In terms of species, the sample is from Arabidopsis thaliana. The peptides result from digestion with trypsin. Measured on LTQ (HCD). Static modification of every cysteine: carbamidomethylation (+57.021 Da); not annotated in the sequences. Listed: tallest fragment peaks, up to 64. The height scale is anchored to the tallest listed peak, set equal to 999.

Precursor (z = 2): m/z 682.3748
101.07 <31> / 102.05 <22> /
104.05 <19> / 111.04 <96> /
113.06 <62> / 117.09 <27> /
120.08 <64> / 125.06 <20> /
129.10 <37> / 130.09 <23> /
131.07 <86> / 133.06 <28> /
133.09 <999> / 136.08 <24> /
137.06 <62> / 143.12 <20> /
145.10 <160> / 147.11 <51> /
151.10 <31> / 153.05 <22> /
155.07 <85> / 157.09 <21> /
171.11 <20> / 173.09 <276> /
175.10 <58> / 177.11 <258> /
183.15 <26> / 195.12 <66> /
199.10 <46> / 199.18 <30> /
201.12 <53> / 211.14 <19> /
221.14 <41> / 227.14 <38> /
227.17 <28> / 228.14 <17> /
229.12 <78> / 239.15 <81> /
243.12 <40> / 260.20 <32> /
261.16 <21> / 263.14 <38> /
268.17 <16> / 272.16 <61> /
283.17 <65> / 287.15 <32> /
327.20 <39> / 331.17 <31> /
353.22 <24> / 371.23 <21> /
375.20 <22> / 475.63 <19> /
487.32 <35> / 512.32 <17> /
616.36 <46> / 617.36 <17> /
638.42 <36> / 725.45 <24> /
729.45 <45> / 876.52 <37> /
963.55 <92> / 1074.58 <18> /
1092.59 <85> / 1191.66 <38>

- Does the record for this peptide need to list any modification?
  None to report.

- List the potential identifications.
  * TAVESFLEQVLK, confident, 99%

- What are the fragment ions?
  b(2) (173.09); a(2) (145.10); y(8) (963.55); y(9) (1092.59); imm. F (120.08); b(3) (272.16); y(1) (147.11); y(5) (616.36); y(6) (729.45); y(10) (1191.66); y(1)-H2O (129.10); y(7) (876.52); y(4) (487.32); y(2) (260.20); imm. Q (101.07); y(1)-NH3 (130.09); imm. E (102.05); y(9)-H2O (1074.58)

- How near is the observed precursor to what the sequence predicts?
  With a calculated m/z of 682.3770, the error comes to -3.2 ppm.